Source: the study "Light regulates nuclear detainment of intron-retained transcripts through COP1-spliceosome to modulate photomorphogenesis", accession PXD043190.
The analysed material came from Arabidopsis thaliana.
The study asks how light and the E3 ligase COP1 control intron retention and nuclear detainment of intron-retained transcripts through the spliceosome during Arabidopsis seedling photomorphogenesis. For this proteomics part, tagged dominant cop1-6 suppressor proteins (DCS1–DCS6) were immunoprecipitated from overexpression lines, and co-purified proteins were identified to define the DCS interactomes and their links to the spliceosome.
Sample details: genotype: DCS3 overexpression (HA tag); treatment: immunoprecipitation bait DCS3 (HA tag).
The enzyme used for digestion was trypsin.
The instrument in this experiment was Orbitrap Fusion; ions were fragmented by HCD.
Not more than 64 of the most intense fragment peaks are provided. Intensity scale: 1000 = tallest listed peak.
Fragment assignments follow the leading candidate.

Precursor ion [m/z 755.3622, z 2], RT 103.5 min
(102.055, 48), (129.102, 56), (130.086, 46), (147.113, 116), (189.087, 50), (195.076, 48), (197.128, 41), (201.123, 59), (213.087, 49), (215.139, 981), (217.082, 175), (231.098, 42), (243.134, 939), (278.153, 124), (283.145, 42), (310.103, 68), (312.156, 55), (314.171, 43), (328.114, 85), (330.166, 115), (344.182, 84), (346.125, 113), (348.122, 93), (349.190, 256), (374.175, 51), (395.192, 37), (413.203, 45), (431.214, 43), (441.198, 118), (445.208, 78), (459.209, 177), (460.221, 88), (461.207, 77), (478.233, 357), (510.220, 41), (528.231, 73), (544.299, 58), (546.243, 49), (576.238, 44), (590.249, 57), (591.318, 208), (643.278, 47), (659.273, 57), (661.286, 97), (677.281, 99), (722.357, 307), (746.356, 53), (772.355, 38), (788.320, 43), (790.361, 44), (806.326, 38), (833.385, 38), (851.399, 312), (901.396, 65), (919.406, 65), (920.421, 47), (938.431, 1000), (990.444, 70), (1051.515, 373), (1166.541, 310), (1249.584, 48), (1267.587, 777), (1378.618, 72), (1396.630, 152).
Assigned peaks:
mz,ion
147.113,y1
278.153,y2
349.190,y3
478.233,y4
591.318,y5
722.357,y6
851.399,y7
938.431,y8
1051.515,y9
1166.541,y10
1267.587,y11
1396.630,y12
243.134,b2
344.182,b3
459.209,b4
919.406,b8
129.102,y1-H2O
130.086,y1-NH3
460.221,y4-H2O
461.207,y4-NH3
833.385,y7-H2O
920.421,y8-H2O
1249.584,y11-H2O
1378.618,y12-H2O
441.198,b4-H2O
901.396,b8-H2O
215.139,a2
431.214,a4
746.356,parent-H2O++
189.087,internal-TD-CO
201.123,internal-LS
213.087,internal-ET-H2O
217.082,internal-TD
231.098,internal-ET
312.156,internal-TDL-H2O
314.171,internal-IEA
328.114,internal-ETD-H2O
330.166,internal-TDL
346.125,internal-ETD
348.122,internal-SEM
374.175,internal-EMI
445.208,internal-MIEA
102.055,Imm-E
Best candidate: IETDLSEMIEAMK
Probability correct: 99%
PTMs: none; Monoisotopic mass: 1508.7102 Da; Neutral mass: 1508.710 Da; Order taken from the database: none